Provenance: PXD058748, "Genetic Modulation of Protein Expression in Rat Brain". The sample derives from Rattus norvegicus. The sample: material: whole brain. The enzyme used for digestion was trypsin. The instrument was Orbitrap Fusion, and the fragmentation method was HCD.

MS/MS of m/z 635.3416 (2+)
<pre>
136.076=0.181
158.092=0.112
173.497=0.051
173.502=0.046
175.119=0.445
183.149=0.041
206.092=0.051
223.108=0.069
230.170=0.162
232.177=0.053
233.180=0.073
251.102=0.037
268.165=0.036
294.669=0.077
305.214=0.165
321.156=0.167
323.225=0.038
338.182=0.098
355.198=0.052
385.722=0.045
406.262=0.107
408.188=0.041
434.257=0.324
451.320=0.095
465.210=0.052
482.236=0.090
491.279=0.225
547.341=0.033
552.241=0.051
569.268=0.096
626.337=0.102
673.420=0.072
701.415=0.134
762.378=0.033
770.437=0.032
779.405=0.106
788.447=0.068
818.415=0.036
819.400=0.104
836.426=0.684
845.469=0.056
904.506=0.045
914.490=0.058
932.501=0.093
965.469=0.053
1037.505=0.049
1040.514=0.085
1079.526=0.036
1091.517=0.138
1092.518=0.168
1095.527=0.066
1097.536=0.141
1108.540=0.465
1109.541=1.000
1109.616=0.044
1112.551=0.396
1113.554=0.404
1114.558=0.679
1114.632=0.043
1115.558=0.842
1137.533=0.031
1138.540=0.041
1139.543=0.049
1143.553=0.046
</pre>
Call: [TMTpro]-EGPLSGSYR [very high]
Modifications: a TMTpro tag on the N-terminus | Chemical formula: C49[13C]7H89N13[15N]2O18 | Calculated monoisotopic mass: 1268.6686 Da | Matched intensity: 41% | Cleavages seen: 7 of 8 | Organism: Rattus norvegicus | Neutral mass: 1268.669 Da | Stretches of unproven order: P3-L4
Ion assignments:
175.119 → y1 +R
338.182 → y2 +Y
482.236 → y4 +GS
569.268 → y5 +S
779.405 → y7 +PL
836.426 → y8 +G
434.257 → b1 +[TMTpro]-E
491.279 → b2 +G
701.415 → b4 +PL
788.447 → b5 +S
845.469 → b6 +G
932.501 → b7 +S
158.092 → y1-NH3
321.156 → y2-NH3
408.188 → y3-NH3
465.210 → y4-NH3
552.241 → y5-NH3
762.378 → y7-NH3
818.415 → y8-H2O
819.400 → y8-NH3
770.437 → b5-H2O
914.490 → b7-H2O
406.262 → a1
673.420 → a4
904.506 → a7
626.337 → precursor-H2O++
268.165 → internal GPL
355.198 → internal GPLS
136.076 → Y immonium
305.214 → intact tag